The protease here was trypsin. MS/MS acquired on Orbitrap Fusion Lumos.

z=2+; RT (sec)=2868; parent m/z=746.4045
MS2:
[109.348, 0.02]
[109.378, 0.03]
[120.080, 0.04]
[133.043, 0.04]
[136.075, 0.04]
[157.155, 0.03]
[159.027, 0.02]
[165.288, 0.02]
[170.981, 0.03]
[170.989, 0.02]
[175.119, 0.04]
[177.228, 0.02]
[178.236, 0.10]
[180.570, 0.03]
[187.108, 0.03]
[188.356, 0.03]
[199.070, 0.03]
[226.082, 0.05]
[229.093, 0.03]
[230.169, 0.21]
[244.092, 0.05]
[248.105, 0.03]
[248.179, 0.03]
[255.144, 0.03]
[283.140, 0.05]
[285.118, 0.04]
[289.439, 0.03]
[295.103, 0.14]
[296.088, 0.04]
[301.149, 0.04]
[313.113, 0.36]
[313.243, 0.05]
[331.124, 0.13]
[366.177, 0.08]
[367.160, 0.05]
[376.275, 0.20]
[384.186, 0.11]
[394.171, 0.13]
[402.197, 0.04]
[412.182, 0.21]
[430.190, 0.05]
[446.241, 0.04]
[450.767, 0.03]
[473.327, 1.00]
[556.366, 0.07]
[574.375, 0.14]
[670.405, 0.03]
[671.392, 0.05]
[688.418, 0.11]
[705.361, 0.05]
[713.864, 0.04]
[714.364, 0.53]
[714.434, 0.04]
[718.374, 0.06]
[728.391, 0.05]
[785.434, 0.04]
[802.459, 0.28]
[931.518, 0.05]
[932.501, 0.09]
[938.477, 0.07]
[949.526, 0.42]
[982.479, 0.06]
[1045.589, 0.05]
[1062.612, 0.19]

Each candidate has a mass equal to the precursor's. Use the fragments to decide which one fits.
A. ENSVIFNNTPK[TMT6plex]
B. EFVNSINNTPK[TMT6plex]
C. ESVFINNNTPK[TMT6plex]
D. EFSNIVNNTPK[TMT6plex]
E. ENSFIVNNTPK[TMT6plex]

A = ENSVIFNNTPK[TMT6plex]. b and y ions that find a matching peak: 10 for A, 5 for B, 5 for C, 5 for D and 7 for E.

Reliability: confident, 99%
Assigned peaks: 376.275 y1 | 473.327 y2 | 574.375 y3 | 688.418 y4 | 802.459 y5 | 949.526 y6 | 1062.612 y7 | 244.092 b2 | 331.124 b3 | 430.190 b4 | 556.366 y3-H2O | 670.405 y4-H2O | 671.392 y4-NH3 | 785.434 y5-NH3 | 931.518 y6-H2O | 932.501 y6-NH3 | 1045.589 y7-NH3 | 226.082 b2-H2O | 313.113 b3-H2O | 412.182 b4-H2O | 402.197 a4 | 187.108 SV internal | 229.093 NN internal | 283.140 NSV-H2O internal | 301.149 NSV internal | 120.080 imm(F) | 230.169 cleaved tag